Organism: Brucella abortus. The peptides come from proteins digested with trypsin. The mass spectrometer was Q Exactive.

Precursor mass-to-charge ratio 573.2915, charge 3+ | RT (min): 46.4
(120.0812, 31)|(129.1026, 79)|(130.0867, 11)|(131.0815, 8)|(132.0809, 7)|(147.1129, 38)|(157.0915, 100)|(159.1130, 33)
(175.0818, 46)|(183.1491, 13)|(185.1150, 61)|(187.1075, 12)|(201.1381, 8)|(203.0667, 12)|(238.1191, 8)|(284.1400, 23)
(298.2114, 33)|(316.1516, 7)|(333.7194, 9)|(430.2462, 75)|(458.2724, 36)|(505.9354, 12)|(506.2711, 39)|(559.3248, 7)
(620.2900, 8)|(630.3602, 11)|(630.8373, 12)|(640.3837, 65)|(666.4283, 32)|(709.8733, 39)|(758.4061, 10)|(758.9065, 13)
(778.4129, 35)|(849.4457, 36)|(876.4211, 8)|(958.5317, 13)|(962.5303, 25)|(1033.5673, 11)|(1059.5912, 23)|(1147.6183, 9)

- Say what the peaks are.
  120.0812: imm(F), 129.1026: y1-H2O, 130.0867: y1-NH3, 147.1129: y1, 203.0667: b2, 430.2462: y3, 458.2724: y7++, 505.9354: y14+++, 630.8373: y11++, 640.3837: y5, 709.8733: y13++, 758.4061: y14++, 758.9065: y14++ 13C, 1059.5912: y9

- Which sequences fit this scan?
  - SDPSANSGSFKPLPWK 99%